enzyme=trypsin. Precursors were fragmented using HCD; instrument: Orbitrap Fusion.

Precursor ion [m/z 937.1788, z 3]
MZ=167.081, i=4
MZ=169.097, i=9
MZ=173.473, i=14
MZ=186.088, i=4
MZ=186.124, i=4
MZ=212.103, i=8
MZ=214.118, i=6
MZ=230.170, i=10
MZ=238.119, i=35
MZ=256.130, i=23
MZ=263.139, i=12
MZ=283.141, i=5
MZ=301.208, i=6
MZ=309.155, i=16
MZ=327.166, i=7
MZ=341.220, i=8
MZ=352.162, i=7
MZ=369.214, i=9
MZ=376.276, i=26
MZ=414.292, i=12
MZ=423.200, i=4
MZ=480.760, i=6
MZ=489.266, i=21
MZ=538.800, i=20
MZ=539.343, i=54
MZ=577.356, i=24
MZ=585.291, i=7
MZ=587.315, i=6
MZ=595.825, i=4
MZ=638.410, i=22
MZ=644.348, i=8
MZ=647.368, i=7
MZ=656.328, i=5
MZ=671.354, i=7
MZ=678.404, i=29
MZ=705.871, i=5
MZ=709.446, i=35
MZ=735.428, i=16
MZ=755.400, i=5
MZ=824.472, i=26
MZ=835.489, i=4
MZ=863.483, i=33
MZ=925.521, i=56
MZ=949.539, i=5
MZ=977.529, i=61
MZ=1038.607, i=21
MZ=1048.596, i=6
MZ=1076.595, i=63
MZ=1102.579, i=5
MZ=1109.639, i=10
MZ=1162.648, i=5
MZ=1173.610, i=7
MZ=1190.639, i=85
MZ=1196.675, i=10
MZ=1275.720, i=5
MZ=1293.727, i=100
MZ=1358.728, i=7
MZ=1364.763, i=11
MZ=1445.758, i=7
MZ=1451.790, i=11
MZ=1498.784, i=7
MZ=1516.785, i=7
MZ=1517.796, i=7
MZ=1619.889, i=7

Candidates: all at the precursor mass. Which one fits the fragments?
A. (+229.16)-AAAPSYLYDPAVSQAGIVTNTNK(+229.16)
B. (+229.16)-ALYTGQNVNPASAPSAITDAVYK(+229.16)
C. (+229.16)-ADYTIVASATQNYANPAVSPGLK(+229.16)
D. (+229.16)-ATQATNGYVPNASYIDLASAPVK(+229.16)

The answer is (+229.16)-ALYTGQNVNPASAPSAITDAVYK(+229.16), option B. The b and y ion matches total 2 for A, 26 for B, 2 for C and 2 for D.

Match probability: 99%
Fragment matches: 169.10 -> internal PA | 186.09 -> internal GQ | 186.12 -> internal NV-CO | 212.10 -> internal NP | 214.12 -> internal NV | 230.17 -> whole tag | 238.12 -> internal PAS-H2O | 256.13 -> internal PAS | 263.14 -> internal VY | 283.14 -> internal NPA | 301.21 -> b(1) | 327.17 -> internal PASA | 369.21 -> internal PSAI | 376.28 -> y(1) | 414.29 -> b(2) | 539.34 -> y(2) | 577.36 -> b(3) | 585.29 -> internal PSAITD | 638.41 -> y(3) | 647.37 -> y(10)++ | 678.40 -> b(4) | 709.45 -> y(4) | 735.43 -> b(5) | 824.47 -> y(5) | 835.49 -> a(6) | 863.48 -> b(6) | 925.52 -> y(6) | 977.53 -> b(7) | 1038.61 -> y(7) | 1048.60 -> a(8) | 1076.60 -> b(8) | 1109.64 -> y(8) | 1162.65 -> a(9) | 1173.61 -> b(9)-NH3 | 1190.64 -> b(9) | 1196.68 -> y(9) | 1275.72 -> y(10)-H2O | 1293.73 -> y(10) | 1358.73 -> b(11) | 1364.76 -> y(11) | 1445.76 -> b(12) | 1451.79 -> y(12) | 1498.78 -> b(13)-H2O | 1516.79 -> b(13) | 1517.80 -> b(13) M+1 | 1619.89 -> y(14)